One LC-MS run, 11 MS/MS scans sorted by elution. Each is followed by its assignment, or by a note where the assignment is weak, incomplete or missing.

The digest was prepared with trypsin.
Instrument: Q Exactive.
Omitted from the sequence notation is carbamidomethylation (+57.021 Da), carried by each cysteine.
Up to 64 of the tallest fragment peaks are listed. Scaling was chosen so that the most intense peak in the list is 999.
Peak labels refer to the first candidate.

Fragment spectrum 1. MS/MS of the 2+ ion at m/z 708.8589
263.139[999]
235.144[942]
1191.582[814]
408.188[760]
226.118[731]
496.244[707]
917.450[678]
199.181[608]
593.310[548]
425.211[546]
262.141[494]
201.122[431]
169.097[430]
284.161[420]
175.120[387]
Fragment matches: 262.141 (y2+) | 425.211 (y3+) | 496.244 (y4+) | 917.450 (y8+) | 263.139 (b2+) | 235.144 (a2+)
Candidate: YVVHNVAHAYDK picked at isotope +1
Confidence: 0.90
Modifications: none
Matched intensity: 46%
Bond coverage: 5 of 11
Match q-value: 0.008
Residues whose order the peaks leave open: Y1-V2, V3-H4, N5-H8, D11-K12

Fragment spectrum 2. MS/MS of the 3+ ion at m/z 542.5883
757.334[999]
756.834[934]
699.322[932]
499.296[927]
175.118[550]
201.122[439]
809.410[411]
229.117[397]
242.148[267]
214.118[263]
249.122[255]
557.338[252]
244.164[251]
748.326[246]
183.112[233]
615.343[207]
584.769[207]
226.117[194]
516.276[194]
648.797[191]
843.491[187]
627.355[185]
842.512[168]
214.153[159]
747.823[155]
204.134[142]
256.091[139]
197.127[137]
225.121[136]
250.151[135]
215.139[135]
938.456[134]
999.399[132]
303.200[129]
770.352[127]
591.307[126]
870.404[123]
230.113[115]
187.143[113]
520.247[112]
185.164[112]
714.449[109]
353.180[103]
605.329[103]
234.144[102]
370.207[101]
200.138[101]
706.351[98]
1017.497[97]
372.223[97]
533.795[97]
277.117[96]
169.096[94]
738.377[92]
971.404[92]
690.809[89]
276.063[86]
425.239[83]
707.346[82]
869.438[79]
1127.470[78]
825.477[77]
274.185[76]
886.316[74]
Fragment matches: 175.118 (y1+) | 274.185 (y2+) | 499.296 (y4+) | 250.151 (y4++) | 627.355 (y5+) | 1017.497 (y9+) | 584.769 (y10++) | 648.797 (y11++) | 699.322 (y12++) | 756.834 (y13++) | 229.117 (b2+) | 999.399 (b9+) | 690.809 (y12-NH3++) | 747.823 (y13-H2O++) | 748.326 (y13-NH3++) | 201.122 (a2+) | 971.404 (a9+) | 226.117 (QP internal) | 230.113 (TQ internal) | 249.122 (FE-CO internal) | 277.117 (FE internal) | 757.334 (y13++ iso1)
Candidate: IDTQEGGFEQPQVR with a sodium ion in place of a proton (+21.982 Da); the site is not settled
Confidence: 0.90

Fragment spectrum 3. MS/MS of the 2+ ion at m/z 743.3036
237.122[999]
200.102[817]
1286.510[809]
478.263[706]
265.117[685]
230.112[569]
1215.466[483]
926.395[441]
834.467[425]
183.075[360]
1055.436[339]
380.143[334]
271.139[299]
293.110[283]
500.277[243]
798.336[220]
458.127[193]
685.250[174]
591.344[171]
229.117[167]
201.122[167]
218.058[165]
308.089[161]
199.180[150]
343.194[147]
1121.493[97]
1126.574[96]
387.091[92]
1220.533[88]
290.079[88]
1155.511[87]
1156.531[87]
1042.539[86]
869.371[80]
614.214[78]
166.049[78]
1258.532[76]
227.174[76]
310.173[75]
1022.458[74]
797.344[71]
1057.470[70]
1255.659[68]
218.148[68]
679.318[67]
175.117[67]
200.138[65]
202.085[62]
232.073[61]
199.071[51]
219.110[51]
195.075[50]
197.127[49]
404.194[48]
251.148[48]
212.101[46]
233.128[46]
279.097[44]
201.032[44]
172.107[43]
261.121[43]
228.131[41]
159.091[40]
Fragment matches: 387.091 (y3+) | 458.127 (y4+) | 614.214 (y6+) | 685.250 (y7+) | 798.336 (y8+) | 869.371 (y9+) | 926.395 (y10+) | 1055.436 (y11+) | 1215.466 (y12+) | 1286.510 (y13+) | 200.102 (b2+) | 271.139 (b3+) | 1156.531 (b13+) | 183.075 (b2-NH3+) | 172.107 (a2+) | 228.131 (AGV internal)
Candidate: AQACEGAIAGVAGCE + a sodium ion in place of a proton (+21.982 Da) (site open)
Confidence: 0.90

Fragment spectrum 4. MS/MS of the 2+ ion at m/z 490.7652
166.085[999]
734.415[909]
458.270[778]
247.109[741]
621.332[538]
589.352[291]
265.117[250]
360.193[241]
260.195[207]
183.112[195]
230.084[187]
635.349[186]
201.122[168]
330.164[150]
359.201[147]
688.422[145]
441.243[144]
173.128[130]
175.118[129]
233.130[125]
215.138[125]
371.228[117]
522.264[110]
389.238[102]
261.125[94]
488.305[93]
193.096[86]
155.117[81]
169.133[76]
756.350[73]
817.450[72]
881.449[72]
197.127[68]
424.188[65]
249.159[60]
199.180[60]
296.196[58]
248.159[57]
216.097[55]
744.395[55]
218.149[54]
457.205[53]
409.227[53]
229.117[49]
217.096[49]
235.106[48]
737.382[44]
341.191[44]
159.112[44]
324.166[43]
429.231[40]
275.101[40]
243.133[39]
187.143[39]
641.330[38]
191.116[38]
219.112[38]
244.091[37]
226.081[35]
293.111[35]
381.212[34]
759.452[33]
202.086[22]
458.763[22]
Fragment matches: 458.270 (y4+) | 621.332 (y5+) | 734.415 (y6+) | 881.449 (y7+) | 247.109 (b2+) | 360.193 (b3+) | 441.243 (y4-NH3+) | 359.201 (y6-NH3++) | 817.450 (y7-CH4SO+) | 183.112 (b2-CH4SO+) | 296.196 (b3-CH4SO+) | 219.112 (a2+) | 458.763 (parent-CH4SO++) | 341.191 (PSR internal) | 424.188 (M[Oxidation]LY internal)
Candidate: VM[Oxidation]LYPSRV
Confidence: 0.75

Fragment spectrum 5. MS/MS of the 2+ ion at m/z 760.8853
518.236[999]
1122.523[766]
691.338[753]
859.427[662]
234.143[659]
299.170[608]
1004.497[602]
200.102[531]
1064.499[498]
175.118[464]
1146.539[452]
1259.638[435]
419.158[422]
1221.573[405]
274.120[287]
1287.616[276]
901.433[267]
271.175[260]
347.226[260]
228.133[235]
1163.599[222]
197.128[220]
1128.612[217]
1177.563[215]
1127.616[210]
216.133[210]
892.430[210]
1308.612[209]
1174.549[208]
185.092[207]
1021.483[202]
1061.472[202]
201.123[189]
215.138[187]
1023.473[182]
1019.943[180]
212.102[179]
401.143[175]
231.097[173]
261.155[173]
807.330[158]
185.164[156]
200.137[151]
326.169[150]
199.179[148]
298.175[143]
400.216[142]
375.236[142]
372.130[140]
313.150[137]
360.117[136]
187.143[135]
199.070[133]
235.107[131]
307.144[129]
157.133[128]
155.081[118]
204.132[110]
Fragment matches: 175.118 (y1+) | 375.236 (y3+) | 892.430 (y8+) | 1021.483 (y9+) | 1122.523 (y10+) | 1221.573 (y11+) | 200.102 (b3+) | 299.170 (b4+) | 271.175 (a4+) | 228.133 (GAV internal)
Candidate: AGAVVTEESVSDLSR picked at isotope +1
Confidence: 0.99
Modifications: none
Matched intensity: 23%
Bond coverage: 7 of 14
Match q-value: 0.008
Residues whose order the peaks leave open: A1-A3, E8-D12, L13-S14

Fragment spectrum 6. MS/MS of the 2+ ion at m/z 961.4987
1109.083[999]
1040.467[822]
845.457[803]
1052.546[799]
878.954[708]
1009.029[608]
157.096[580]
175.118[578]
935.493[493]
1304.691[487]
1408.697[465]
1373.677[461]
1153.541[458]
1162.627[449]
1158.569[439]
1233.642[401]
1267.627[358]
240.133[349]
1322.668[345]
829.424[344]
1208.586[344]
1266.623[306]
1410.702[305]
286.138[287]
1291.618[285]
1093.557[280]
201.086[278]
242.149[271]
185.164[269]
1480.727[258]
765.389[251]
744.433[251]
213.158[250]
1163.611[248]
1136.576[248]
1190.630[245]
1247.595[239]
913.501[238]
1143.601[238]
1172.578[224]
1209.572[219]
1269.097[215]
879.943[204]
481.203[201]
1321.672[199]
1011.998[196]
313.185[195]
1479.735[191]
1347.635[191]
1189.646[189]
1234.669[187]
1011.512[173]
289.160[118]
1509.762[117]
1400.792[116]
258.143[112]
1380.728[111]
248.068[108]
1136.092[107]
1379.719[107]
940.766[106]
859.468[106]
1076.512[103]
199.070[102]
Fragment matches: 175.118 (y1+) | 744.433 (y7+) | 1093.557 (y10+) | 1208.586 (y11+) | 1321.672 (y12+) | 1408.697 (y13+) | 1479.735 (y14+) | 201.086 (b2+) | 1322.668 (y12+ iso1) | 1480.727 (y14+ iso1)
Candidate: EAIQASLDSFDSGVNVIR picked at isotope +1
Confidence: 0.90
Modifications: none
Matched intensity: 16%
Bond coverage: 8 of 17
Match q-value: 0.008
Residues whose order the peaks leave open: E1-A2, I3-Q4, S9-D11, S12-I17

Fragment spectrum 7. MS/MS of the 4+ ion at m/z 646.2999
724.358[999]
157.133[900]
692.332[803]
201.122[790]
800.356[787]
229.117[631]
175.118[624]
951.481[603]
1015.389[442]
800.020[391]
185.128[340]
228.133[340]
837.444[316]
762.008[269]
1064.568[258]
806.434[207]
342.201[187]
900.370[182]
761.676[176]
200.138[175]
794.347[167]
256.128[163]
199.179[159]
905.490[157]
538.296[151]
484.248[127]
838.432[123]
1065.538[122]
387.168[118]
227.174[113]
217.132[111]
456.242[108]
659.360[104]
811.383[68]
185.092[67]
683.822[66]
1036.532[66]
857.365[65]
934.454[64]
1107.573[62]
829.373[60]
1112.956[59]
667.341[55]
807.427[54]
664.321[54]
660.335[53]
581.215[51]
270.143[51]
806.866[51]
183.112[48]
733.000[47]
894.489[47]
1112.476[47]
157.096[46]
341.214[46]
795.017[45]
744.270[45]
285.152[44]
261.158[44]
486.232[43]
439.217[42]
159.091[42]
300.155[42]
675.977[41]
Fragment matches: 175.118 (y1+) | 664.321 (y6+) | 811.383 (y7+) | 484.248 (y8++) | 692.332 (y12++) | 806.866 (y14++) | 761.676 (y20+++) | 800.020 (y21+++) | 185.128 (b2+) | 300.155 (b3+) | 581.215 (b6+) | 744.270 (b7+) | 857.365 (b8+) | 683.822 (y12-NH3++) | 157.133 (a2+) | 341.214 (LLN internal) | 456.242 (LLND internal) | 762.008 (y20+++ iso1) | 800.356 (y21+++ iso1)
Candidate: ALDSGDYLLNDPFGDRFTTTADR with a sodium ion in place of a proton (+21.982 Da); the site is not settled
Confidence: 0.90

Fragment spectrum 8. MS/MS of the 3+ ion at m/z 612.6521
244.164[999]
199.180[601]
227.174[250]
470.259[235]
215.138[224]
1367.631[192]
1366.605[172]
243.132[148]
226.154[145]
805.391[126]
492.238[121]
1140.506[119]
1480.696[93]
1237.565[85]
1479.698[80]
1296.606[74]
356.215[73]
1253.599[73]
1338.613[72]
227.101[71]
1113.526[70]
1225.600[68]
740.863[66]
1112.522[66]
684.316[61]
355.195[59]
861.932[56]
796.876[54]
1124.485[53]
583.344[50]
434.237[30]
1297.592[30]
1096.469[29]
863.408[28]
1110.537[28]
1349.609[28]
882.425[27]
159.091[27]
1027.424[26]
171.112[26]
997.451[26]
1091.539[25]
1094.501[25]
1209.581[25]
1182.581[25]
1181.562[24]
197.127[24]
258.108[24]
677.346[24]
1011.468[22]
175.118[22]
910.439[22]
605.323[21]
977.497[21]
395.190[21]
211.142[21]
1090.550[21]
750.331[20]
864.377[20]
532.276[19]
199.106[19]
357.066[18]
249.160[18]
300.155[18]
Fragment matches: 244.164 (y2+) | 395.190 (y3+) | 492.238 (y4+) | 605.323 (y5+) | 882.425 (y7+) | 997.451 (y8+) | 1110.537 (y9+) | 1181.562 (y10+) | 1296.606 (y11+) | 1367.631 (y12+) | 684.316 (y12++) | 1480.696 (y13+) | 740.863 (y13++) | 805.391 (y14++) | 861.932 (y15++) | 227.174 (b2+) | 356.215 (b3+) | 226.154 (y2-H2O+) | 1349.609 (y12-H2O+) | 796.876 (y14-NH3++) | 199.180 (a2+) | 211.142 (IP internal) | 215.138 (LE-CO internal) | 243.132 (LE internal) | 258.108 (ADA internal) | 300.155 (LAD internal)
Candidate: ILELADALDNYIPEPK with a sodium ion in place of a proton (+21.982 Da); the site is not settled
Confidence: 0.90

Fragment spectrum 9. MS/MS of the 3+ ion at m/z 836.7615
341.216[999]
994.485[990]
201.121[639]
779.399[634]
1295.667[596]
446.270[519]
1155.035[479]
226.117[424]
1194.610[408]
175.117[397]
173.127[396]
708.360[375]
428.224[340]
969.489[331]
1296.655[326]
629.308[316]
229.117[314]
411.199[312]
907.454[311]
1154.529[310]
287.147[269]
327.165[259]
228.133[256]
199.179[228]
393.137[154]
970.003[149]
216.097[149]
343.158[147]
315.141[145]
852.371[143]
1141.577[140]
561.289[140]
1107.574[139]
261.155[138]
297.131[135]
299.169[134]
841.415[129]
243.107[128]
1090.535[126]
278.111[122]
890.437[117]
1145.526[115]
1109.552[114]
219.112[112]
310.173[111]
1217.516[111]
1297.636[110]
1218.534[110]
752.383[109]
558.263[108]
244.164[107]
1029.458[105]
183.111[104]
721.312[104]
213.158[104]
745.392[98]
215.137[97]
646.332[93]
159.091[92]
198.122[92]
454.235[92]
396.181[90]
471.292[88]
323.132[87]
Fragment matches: 175.117 (y1+) | 446.270 (y4+) | 561.289 (y5+) | 708.360 (y6+) | 779.399 (y7+) | 907.454 (y8+) | 454.235 (y8++) | 994.485 (y9+) | 1107.574 (y10+) | 1194.610 (y11+) | 1295.667 (y12+) | 315.141 (b2+) | 428.224 (b3+) | 646.332 (b5+) | 745.392 (b6+) | 890.437 (y8-NH3+) | 1090.535 (y10-NH3+) | 752.383 (y14-NH3++) | 297.131 (b2-H2O+) | 411.199 (b3-NH3+) | 558.263 (b4-NH3+) | 629.308 (b5-NH3+) | 969.489 (b8-H2O+) | 1296.655 (b11-NH3+) | 287.147 (a2+) | 173.127 (SL-CO internal) | 183.111 (SL-H2O internal) | 198.122 (PQ-CO internal) | 201.121 (SL internal) | 216.097 (SQ internal) | 219.112 (FA internal) | 226.117 (PQ internal) | 228.133 (VQ internal) | 243.107 (QN internal) | 261.155 (LF internal) | 299.169 (AVQ internal) | 327.165 (PQT internal) | 159.091 (imm W)
Candidate: QWLFAVQNPQTSLSQAFDSAIR picked at isotope +1
Confidence: 0.98
Modifications: none
Matched intensity: 68%
Bond coverage: 14 of 21
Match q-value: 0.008
Residues whose order the peaks leave open: Q1-W2, F4-A5, Q7-Q10, S19-I21

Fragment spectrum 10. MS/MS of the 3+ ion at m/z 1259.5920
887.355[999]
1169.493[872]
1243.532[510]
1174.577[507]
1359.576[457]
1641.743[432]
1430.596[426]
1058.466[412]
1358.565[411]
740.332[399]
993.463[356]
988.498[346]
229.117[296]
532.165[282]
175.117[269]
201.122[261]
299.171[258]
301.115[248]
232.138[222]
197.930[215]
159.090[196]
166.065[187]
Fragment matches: 175.117 (y1+) | 232.138 (y2+) | 740.332 (y7+) | 887.355 (y8+) | 1243.532 (y12+) | 1358.565 (y13+) | 229.117 (b2+) | 1174.577 (b21++) | 993.463 (y10-CH4SO+) | 1169.493 (y11-NH3+) | 201.122 (a2+) | 159.090 (imm W) | 1359.576 (y13+ iso1)
Candidate: LDTIKDSTIWWTSAAESIQ[Deamidated]SLADGEAVM[Oxidation]GSSYNGR
Confidence: 0.35
Not ruled out: LDTIKDSTIWWTSAAESIQSLADGEAVM[Oxidation]GSSYNGR picked at isotope +1 [0.25]
Deamidation and a 13C precursor both add about 1 Da.

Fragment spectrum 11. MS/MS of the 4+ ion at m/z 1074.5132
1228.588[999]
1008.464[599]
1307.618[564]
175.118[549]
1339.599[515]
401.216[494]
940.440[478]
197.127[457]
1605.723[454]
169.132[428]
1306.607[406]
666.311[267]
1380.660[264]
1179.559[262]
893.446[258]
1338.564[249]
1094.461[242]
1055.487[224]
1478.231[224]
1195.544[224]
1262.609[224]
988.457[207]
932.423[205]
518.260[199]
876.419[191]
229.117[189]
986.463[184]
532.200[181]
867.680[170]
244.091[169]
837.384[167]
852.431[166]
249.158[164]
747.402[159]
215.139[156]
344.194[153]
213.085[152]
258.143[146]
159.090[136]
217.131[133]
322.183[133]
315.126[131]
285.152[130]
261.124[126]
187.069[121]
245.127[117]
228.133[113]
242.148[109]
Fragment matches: 175.118 (y1+) | 322.183 (y2+) | 666.311 (y5+) | 893.446 (y7+) | 1008.464 (y8+) | 1605.723 (y13+) | 1228.588 (y20++) | 852.431 (y21+++) | 1306.607 (y22++) | 1478.231 (y25++) | 187.069 (b2+) | 1094.461 (b11+) | 1338.564 (b13+) | 876.419 (y7-NH3+) | 532.200 (b5-H2O+) | 169.132 (PV-CO internal) | 197.127 (PV internal) | 217.131 (PF-CO internal) | 228.133 (QV internal) | 229.117 (DL internal) | 242.148 (QL internal) | 244.091 (DQ internal) | 245.127 (PF internal) | 344.194 (FPV internal) | 401.216 (PVFG internal) | 159.090 (imm W)
Candidate: EGDFTSTAGDLPFPVFGVPFQLHDIGPQEWDQVSQEFR picked at isotope +2
Confidence: 0.90
Modifications: none
Matched intensity: 60%
Bond coverage: 12 of 37
Residues whose order the peaks leave open: E1-G2, D3-L11, P12-F13, P14-F16, P19-I25, G26-W30, Q32-V33, S34-E36